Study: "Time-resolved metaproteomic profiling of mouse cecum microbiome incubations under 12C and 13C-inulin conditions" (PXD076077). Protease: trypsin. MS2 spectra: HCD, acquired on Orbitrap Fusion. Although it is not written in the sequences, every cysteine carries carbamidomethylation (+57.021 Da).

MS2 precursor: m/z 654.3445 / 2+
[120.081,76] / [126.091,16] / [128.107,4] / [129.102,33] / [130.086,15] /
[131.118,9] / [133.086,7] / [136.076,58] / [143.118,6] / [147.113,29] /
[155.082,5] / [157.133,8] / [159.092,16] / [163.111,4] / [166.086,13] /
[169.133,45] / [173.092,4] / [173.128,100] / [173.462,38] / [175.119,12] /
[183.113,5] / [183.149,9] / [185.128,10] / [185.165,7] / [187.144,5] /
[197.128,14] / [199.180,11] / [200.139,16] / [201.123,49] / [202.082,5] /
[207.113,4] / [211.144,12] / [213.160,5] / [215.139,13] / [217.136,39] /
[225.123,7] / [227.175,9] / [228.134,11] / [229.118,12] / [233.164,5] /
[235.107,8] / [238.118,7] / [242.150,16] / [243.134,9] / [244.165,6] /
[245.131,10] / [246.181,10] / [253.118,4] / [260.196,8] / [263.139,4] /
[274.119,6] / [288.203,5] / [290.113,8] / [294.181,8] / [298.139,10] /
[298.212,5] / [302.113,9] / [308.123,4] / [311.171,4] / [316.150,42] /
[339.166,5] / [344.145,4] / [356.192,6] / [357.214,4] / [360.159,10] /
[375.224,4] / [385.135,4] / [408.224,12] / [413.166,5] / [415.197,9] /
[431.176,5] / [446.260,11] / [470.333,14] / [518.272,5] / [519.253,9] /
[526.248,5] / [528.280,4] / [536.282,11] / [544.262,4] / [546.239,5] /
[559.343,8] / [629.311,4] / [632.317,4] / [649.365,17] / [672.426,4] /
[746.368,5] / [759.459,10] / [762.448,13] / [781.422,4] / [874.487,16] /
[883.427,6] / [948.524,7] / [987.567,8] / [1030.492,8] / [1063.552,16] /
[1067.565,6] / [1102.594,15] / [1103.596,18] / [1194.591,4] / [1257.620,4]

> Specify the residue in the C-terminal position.
Residue: lysine (K).

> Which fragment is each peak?
147.113 -> y1 | 294.181 -> y2 | 408.224 -> y3 | 536.282 -> y4 | 649.365 -> y5 | 762.448 -> y6 | 948.524 -> y7 | 1063.552 -> y8 | 1194.591 -> y9 | 245.131 -> b2 | 360.159 -> b3 | 546.239 -> b4 | 129.102 -> y1-H2O | 130.086 -> y1-NH3 | 518.272 -> y4-H2O | 519.253 -> y4-NH3 | 217.136 -> a2 | 356.192 -> int IQN | 415.197 -> int DWL | 528.280 -> int DWLI | 120.081 -> imm. F | 159.092 -> imm. W

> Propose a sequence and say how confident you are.
- IMDWLIQNFK - 99%